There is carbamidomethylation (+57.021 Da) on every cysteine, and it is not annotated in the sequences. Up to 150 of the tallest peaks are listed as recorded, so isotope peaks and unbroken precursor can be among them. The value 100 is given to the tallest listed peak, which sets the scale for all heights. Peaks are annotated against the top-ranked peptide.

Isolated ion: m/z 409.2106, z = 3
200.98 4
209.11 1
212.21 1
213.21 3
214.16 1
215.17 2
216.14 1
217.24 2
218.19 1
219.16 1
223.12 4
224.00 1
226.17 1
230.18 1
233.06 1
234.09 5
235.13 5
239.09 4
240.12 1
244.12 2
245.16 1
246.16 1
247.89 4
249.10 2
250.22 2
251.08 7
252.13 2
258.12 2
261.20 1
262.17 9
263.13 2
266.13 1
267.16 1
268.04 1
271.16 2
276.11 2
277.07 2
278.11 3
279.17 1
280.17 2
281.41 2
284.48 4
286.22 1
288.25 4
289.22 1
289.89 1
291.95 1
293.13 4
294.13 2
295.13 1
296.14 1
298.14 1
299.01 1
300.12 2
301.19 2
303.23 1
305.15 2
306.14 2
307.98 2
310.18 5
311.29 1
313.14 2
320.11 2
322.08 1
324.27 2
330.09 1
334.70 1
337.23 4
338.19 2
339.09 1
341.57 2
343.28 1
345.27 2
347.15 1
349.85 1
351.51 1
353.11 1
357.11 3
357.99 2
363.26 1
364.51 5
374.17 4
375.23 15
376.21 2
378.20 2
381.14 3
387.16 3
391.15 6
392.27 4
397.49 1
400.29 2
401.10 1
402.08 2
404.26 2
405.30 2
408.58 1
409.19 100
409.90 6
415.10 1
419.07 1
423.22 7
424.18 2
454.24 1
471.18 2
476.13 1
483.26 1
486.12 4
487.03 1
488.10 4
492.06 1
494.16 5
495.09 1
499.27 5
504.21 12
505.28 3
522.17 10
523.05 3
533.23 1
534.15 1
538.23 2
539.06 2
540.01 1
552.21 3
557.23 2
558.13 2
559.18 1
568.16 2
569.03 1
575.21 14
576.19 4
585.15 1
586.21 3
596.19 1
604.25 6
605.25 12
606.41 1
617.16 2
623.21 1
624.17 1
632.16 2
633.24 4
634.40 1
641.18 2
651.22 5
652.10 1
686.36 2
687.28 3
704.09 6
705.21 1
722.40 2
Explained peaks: 375.23 y3 +SIR, 504.21 y4 +E, 575.21 y5 +A, 251.08 b2 +IH, 423.22 b4 +GD, 522.17 b5 +V, 651.22 b6 +E, 223.12 a2, 376.21 y3 isotope, 424.18 b4 isotope, 505.28 y4 isotope, 523.05 b5 isotope, 576.19 y5 isotope, 652.10 b6 isotope
Top hit: IHGDVEAESIR
Confidence: 0.99
Competing matches: n/a
Modifications: none
Theoretical neutral mass: 1224.6099 Da
Mass error: +0.1 ppm
Share of listed intensity explained: 18%
From protein: Uncharacterized protein YhbE (yhbE, P39132)
Protein's organism: Bacillus subtilis

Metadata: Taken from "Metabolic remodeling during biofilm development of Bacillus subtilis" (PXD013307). Sample origin: Bacillus subtilis subsp. subtilis NCIB 3610 = ATCC 6051 = DSM 10. Sample details: strain: NCIB 3610; material: pellicle biofilm cells; time: 32 h. Proteins were cut into peptides with trypsin. Which fragmentation method? HCD. MS2 resolution: low (0.5 m/z tolerance).